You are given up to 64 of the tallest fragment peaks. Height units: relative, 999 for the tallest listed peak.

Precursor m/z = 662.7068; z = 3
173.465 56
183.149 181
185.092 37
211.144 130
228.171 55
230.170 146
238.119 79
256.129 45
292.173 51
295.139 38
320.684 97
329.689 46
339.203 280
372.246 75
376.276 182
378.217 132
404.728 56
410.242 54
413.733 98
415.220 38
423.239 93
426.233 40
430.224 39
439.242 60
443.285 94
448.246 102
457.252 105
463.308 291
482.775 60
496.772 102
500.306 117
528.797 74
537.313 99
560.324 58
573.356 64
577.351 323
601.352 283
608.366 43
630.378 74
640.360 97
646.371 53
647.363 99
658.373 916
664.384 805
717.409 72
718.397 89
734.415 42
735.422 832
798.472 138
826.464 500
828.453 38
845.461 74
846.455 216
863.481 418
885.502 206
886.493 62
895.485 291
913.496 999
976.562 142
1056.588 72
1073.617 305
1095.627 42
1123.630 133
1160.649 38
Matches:
* [TMT6plex]-AAAGTGPASPLQASNSK[TMT6plex] (confident)
Elemental formula: C79[13C]8H146N22[15N]2O28
Intensity explained: 87%
Organism: Chlamydomonas reinhardtii
Observed mass: 1985.099 Da
Order not fixed by the main ion series: A1-A2, P7-A8
Annotated peaks:
  913.496 b9
  658.373 b6
  735.422 y5
  664.384 y4
  826.464 b8
  863.481 y6
  577.351 y3
  1073.617 y8
  463.308 y2
  895.485 b9-H2O
  601.352 b5
  339.203 int PLQ
  846.455 y6-NH3
  885.502 a9
  376.276 y1
  183.149 int PL-CO
  230.170 whole tag
  976.562 y7
  798.472 a8
  1123.630 b11
  211.144 int PL
  500.306 b4
  537.313 y8++
  647.363 y4-NH3
  640.360 b6-H2O
  443.285 b3
  423.239 y6-H2O++
  718.397 y5-NH3
  238.119 int TGP-H2O
  372.246 b2
  528.797 y8-NH3++
  630.378 a6
  1056.588 y8-NH3
  717.409 y5-H2O
  573.356 a5
  560.324 y3-NH3
  410.242 int PLQA
  646.371 y4-H2O
  256.129 int TGP
  426.233 int SPLQ
  1160.649 y9
  185.092 int SP

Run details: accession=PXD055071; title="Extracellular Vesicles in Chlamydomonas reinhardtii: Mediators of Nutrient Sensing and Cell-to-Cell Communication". Material from Chlamydomonas reinhardtii was analysed. Conditions of this sample: material: extracellular vesicles from culture medium. Proteolytic enzyme: trypsin. For these measurements the instrument was Orbitrap Fusion and fragmentation was done by HCD.